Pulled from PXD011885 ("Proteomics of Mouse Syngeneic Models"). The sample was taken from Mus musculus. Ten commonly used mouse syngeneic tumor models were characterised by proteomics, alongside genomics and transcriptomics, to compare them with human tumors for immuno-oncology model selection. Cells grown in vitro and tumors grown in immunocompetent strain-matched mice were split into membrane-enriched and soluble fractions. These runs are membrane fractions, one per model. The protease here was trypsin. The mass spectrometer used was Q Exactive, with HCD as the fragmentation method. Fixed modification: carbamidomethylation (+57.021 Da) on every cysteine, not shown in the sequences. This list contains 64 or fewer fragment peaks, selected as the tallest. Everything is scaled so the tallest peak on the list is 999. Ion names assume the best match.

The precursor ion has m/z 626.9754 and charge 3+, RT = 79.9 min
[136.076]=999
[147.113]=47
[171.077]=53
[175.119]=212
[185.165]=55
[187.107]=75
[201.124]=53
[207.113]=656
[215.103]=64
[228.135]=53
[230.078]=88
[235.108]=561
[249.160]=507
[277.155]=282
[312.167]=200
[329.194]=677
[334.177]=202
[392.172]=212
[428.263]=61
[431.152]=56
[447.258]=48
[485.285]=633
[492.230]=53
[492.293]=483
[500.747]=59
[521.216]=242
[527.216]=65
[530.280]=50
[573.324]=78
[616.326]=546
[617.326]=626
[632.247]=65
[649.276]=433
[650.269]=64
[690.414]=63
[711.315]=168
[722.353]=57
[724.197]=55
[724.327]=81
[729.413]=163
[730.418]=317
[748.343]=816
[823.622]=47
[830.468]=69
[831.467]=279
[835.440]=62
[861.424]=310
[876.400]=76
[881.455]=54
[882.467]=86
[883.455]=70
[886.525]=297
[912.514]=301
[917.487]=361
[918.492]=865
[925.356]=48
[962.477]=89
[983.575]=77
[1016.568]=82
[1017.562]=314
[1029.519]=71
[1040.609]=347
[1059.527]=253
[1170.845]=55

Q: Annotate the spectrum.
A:
| m/z | ion |
|---|---|
| 175.119 | y1 +R |
| 392.172 | y3 +GC |
| 521.216 | y4 +E |
| 649.276 | y5 +Q |
| 748.343 | y6 +V |
| 861.424 | y7 +I |
| 962.477 | y8 +T |
| 1059.527 | y9 +P |
| 277.155 | b2 +YL |
| 447.258 | b4 +IG |
| 632.247 | y5-NH3 |
| 249.160 | a2 |
| 136.076 | imm. Y |

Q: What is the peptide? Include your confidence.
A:
1) YLIGSGDNPTIVQEGCR (confidence 0.98)
Another precursor seems to contribute: AYVSTLMGVPGR, 2+, precursor 625.84. Ions: b2 235.108, y3 329.194, b3 334.177, y4 428.263, y5 485.285, y6 616.326, y7 729.413, y9 917.487